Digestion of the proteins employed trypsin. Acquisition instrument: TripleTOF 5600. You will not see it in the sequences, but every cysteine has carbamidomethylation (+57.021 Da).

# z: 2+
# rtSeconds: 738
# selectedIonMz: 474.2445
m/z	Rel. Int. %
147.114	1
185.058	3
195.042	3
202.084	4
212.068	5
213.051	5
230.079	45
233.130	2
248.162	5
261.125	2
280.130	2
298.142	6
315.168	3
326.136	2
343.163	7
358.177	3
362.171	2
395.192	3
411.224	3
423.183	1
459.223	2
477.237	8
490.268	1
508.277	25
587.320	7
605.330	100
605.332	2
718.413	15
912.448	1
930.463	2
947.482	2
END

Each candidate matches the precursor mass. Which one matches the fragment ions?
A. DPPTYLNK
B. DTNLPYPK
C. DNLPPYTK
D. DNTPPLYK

Option C. The b and y ion matches total 1 for A, 1 for B, 8 for C and 3 for D.

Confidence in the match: 99%
Peak assignments: 147.114 = y_1, 202.084 = a_2, 212.068 = b_2-H2O, 213.051 = b_2-NH3, 230.079 = b_2, 233.130 = int. PY-CO, 248.162 = y_2, 261.125 = int. PY, 315.168 = a_3, 326.136 = b_3-NH3, 343.163 = b_3, 358.177 = int. PPY, 362.171 = int. PYT, 411.224 = y_3, 423.183 = b_4-NH3, 459.223 = int. PPYT, 490.268 = y_4-H2O, 508.277 = y_4, 587.320 = y_5-H2O, 605.330 = y_5, 718.413 = y_6, 947.482 = prec